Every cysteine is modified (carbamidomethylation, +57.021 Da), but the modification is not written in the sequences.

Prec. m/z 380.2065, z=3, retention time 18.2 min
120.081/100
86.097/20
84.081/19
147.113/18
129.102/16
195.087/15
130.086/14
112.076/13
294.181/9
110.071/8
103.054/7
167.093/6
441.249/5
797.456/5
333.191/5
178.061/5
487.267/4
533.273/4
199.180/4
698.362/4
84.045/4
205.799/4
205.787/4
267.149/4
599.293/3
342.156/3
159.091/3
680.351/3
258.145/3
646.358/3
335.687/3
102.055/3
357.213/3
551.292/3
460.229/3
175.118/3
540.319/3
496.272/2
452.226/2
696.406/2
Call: unidentified
Neutral mass: 1137.598 Da

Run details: Species of origin: Mus musculus. Recorded for this sample: treatment: IgG control pull-down. Proteolysis was carried out with trypsin. Precursors were fragmented using HCD; instrument: Q Exactive.